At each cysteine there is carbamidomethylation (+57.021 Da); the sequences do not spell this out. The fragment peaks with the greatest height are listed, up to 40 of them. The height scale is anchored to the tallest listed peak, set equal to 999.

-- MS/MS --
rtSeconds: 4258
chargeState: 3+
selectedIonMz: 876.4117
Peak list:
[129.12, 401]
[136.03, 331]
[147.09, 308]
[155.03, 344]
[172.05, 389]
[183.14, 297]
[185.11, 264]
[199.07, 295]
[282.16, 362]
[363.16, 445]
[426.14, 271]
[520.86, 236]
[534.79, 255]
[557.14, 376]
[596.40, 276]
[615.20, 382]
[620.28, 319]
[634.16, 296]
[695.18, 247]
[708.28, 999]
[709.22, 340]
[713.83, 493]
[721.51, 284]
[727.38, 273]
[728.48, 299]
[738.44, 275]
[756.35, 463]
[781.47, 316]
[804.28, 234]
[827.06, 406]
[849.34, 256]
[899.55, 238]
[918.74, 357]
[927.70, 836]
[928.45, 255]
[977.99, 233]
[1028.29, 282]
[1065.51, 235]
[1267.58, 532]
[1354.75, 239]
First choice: QAQDETTPTTVTSSDDNKPTFSEK
Posterior probability: 90%
PTMs: none
Formula: C108H171N29O47
Share of listed intensity explained: 51%
Cleavages seen: 10 of 23
Protein's organism: Saccharomyces cerevisiae
Annotation: 129.12: y1-H2O, 147.09: y1, 172.05: a2, 183.14: b2-NH3, 363.16: y3, 426.14: b4-NH3, 634.16: y11^2, 708.28: y6, 709.22: y6 iso1, 728.48: y13^2, 756.35: b7-H2O, 804.28: y22-H2O^3, 927.70: y17^2, 977.99: y18^2, 1028.29: y19^2, 1065.51: y9, 1267.58: y11, 1354.75: y12

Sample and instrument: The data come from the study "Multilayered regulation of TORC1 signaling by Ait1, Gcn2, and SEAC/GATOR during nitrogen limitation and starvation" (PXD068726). This one is from Saccharomyces cerevisiae. Digestion was done with trypsin. Data were collected on Orbitrap Fusion Lumos. MS2 resolution: low (0.5 m/z tolerance).